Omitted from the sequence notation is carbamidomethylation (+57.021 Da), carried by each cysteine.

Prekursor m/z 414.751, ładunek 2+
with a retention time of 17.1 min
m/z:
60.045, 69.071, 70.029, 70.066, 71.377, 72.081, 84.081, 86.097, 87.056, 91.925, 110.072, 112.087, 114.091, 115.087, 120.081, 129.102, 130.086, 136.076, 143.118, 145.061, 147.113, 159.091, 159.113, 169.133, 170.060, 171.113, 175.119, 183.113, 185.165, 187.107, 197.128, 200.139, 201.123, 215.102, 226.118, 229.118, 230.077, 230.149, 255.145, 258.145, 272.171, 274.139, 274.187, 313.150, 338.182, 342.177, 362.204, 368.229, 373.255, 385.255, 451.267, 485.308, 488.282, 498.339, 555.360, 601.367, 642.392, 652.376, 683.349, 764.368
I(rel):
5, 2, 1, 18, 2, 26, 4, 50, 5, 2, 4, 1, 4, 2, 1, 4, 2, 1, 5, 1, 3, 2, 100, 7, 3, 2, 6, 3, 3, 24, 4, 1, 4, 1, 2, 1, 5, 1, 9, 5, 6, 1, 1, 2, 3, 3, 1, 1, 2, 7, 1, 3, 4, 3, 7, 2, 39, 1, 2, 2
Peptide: SVSGILPR
Posterior probability: 99%
Chemical formula: C36H65N11O11; Calculated mass: 827.4865 Da; Protein's organism: Coprothermobacter proteolyticus
Fragment matches:
a1: 60.045
Imm-P: 70.066
Imm-V: 72.081
Imm-L/I: 86.097
Imm-R-NH3: 112.087
int. GI-CO: 143.118
int. SG: 145.061
a2: 159.113
int. GI: 171.113
y1: 175.119
b2: 187.107
y2-NH3: 255.145
int. SGI: 258.145
y2: 272.171
b3: 274.139
b4-H2O: 313.150
y3-NH3: 368.229
y3: 385.255
y4: 498.339
y5: 555.360
y6: 642.392

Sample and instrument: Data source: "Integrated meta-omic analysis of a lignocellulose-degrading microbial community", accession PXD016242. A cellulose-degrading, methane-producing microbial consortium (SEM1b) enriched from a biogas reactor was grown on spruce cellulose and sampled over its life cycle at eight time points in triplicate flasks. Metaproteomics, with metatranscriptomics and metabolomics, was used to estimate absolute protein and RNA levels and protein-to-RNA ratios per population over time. Protease for the digest: trypsin. MS/MS on Q Exactive, fragmentation by HCD.